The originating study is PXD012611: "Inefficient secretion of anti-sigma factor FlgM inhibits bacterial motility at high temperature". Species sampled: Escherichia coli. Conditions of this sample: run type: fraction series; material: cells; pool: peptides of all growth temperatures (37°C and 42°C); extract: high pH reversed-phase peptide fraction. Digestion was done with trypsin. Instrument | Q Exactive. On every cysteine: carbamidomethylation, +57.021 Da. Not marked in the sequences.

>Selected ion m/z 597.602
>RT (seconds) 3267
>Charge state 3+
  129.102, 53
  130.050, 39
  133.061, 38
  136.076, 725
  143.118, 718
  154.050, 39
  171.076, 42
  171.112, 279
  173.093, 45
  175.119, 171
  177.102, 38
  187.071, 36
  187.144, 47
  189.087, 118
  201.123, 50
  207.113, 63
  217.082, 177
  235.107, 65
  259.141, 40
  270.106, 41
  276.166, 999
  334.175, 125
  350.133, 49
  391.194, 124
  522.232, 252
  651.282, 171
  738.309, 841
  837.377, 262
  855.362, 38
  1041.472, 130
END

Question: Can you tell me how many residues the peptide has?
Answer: Number of residues: 16.

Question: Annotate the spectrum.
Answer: 175.119 -> y1 +R, 276.166 -> y2 +T, 391.194 -> y3 +D, 522.232 -> y4 +M, 651.282 -> y5 +E, 738.309 -> y6 +S, 837.377 -> y7 +V, 1041.472 -> y9 +GF, 171.112 -> b2 +AV, 334.175 -> b3 +Y, 259.141 -> y2-NH3, 143.118 -> a2, 187.071 -> internal-AD, 189.087 -> internal-DT-CO, 207.113 -> internal-YA-CO, 217.082 -> internal-DT, 235.107 -> internal-YA, 350.133 -> internal-YAD, 136.076 -> immonium Y

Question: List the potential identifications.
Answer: AVYADTEGFVSEMDTR (0.99)

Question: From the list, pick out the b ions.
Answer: b2 and b3.